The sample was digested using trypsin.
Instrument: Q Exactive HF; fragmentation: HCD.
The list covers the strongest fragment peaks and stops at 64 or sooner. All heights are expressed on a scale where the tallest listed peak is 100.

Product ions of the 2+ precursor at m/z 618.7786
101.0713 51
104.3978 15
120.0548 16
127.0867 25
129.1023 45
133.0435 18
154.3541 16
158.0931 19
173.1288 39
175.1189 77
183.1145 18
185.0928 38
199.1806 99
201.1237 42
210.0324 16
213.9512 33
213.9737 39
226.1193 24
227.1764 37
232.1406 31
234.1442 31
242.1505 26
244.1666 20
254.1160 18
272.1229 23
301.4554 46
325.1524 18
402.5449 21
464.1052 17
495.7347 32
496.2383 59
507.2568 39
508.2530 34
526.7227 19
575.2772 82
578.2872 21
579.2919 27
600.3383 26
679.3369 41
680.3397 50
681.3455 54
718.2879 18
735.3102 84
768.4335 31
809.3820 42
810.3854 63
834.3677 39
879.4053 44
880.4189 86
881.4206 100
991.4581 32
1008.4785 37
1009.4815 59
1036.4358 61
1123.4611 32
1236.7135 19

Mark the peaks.
y1 (175.1189), y5 (575.2772), y6 (735.3102), y7 (834.3677), y9 (1036.4358), y10 (1123.4611), b2 (201.1237), y1-NH3 (158.0931), y6-NH3 (718.2879), b2-H2O (183.1145), a2 (173.1288), imm(C(cam)) (133.0435)

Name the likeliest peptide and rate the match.
* LSSDVC(+57.02)PTSDR | 99%

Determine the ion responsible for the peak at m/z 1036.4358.
At m/z 1036.4358: y9, corresponding to the last 9 residues (SDVCPTSDR), charge 1+.